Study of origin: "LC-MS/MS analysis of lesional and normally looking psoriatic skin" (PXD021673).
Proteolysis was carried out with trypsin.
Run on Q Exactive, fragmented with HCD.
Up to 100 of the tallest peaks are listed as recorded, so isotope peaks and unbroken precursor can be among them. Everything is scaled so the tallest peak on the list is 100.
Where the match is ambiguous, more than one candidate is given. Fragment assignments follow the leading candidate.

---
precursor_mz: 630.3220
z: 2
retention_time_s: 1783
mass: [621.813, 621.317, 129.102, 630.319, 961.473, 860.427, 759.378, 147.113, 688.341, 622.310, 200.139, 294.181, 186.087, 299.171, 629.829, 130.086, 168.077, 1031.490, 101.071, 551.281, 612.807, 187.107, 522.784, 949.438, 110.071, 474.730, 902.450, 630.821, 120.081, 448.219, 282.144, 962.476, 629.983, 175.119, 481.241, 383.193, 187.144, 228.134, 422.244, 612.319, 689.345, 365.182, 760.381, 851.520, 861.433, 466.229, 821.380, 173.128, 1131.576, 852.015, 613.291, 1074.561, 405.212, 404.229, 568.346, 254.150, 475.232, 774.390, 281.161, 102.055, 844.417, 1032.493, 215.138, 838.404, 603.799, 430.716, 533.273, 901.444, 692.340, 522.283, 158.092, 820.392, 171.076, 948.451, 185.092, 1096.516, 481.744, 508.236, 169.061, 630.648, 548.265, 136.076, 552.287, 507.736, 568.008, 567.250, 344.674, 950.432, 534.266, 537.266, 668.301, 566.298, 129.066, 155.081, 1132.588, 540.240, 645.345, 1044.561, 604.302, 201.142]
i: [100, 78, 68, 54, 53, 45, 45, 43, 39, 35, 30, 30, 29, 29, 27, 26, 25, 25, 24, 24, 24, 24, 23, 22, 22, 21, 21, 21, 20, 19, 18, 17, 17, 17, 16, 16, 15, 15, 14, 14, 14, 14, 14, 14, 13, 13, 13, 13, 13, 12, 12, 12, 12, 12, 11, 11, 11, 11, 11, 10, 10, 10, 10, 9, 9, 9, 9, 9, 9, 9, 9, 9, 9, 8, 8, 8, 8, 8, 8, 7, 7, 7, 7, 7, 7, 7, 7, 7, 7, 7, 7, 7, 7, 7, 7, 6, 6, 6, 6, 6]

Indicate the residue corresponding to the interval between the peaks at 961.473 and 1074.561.
A residue mass of 113.084, that of leucine or isoleucine (L/I), matches the observed gap of 113.088.

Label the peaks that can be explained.
y1 147.113; y2 294.181; y3 422.244; y4 551.281; y5 688.341; y5^2+ 344.674; y6 759.378; y7 860.427; y7^2+ 430.716; y8 961.473; y8^2+ 481.241; y9 1074.561; y10 1131.576; y10^2+ 566.298; b2 186.087; b3 299.171; b8 838.404; y1-H2O 129.102; y1-NH3 130.086; y3-H2O 404.229; y3-NH3 405.212; y4-H2O 533.273; b2-H2O 168.077; b2-NH3 169.061; b3-H2O 281.161; b3-NH3 282.144; b4-NH3 383.193; b7-NH3 692.340; b8-H2O 820.392; b8-NH3 821.380; b9-H2O 948.451; b9-NH3 949.438; b9-H2O^2+ 474.730; b10-H2O^2+ 548.265; a1 101.071; a2 158.092; p-H2O^2+ 621.317; p-NH3^2+ 621.813; p^2+ 630.319; int. LT-CO 187.144; int. LT 215.138; imm E 102.055; imm H 110.071; imm F 120.081; b9-H2O^2+ 13C 475.232; y8^2+ 13C 481.744; y4 13C 552.287; p-NH3^2+ 13C 622.310; p^2+ 13C 630.821; y5 13C 689.345; y6 13C 760.381; y7 13C 861.433; y8 13C 962.476; y10 13C 1132.588

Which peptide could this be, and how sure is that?
QGLTTAHEQFK (very high, 99%)

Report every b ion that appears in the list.
b2, b3 and b8.